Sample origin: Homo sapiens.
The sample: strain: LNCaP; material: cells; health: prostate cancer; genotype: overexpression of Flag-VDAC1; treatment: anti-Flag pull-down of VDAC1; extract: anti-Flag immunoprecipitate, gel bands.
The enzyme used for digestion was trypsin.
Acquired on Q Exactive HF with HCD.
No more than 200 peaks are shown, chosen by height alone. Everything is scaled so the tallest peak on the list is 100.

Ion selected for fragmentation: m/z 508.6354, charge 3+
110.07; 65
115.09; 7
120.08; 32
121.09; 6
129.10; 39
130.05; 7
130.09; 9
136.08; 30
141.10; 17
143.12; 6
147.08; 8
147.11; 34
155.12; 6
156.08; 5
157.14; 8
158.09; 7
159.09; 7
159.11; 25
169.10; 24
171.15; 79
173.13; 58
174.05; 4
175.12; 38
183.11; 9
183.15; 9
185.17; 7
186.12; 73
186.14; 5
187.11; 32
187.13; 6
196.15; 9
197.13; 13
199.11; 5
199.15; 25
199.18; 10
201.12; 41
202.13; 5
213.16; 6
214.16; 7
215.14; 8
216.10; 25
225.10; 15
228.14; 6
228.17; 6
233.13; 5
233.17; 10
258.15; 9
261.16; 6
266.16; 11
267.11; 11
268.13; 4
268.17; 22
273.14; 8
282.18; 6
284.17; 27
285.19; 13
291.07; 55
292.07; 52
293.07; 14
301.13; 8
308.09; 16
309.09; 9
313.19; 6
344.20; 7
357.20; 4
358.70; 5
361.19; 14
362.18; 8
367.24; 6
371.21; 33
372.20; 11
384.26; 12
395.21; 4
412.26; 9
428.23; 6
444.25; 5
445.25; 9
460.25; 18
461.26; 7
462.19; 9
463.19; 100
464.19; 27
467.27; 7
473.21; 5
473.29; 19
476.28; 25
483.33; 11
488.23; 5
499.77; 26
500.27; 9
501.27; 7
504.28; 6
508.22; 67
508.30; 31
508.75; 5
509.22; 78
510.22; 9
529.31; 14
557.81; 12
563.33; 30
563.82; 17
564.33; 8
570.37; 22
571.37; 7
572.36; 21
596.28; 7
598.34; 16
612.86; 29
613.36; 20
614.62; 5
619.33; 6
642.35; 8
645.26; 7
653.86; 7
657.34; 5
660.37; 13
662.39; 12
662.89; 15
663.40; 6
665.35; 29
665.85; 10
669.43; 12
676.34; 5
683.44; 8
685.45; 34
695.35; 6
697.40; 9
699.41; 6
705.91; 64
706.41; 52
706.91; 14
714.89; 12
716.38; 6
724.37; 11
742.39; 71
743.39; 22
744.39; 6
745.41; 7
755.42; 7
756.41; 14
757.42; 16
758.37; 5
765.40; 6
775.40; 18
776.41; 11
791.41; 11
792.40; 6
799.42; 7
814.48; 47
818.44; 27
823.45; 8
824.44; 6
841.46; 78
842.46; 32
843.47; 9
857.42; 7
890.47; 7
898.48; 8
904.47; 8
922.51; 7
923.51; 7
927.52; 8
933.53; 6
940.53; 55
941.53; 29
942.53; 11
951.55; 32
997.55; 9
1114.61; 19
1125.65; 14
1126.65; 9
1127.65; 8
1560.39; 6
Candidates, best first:
#1 ISVVK[+57.0215]VVGSNISHK (prob. 75%)
Peak labels: 147.11 (y1); 284.17 (y2); 371.21 (y3); 598.34 (y5); 742.39 (y7); 841.46 (y8); 940.53 (y9); 1125.65 (y10); 563.33 (y10++); 612.86 (y11++); 662.39 (y12++); 705.91 (y13++); 201.12 (b2); 683.44 (b6); 129.10 (y1-H2O); 130.09 (y1-NH3); 266.16 (y2-H2O); 724.37 (y7-H2O); 823.45 (y8-H2O); 824.44 (y8-NH3); 922.51 (y9-H2O); 923.51 (y9-NH3); 697.40 (y13-NH3++); 183.11 (b2-H2O); 282.18 (b3-H2O); 173.13 (a2); 384.26 (int. VVK[+57.0215]); 483.33 (int. VVK[+57.0215]V); 110.07 (imm. H); 202.13 (b2 M+1); 563.82 (y10++ M+1); 564.33 (y10++ M+2); 613.36 (y11++ M+1); 706.41 (y13++ M+1); 706.91 (y13++ M+2); 743.39 (y7 M+1); 744.39 (y7 M+2); 842.46 (y8 M+1); 843.47 (y8 M+2); 941.53 (y9 M+1); 942.53 (y9 M+2); 1126.65 (y10 M+1); 1127.65 (y10 M+2)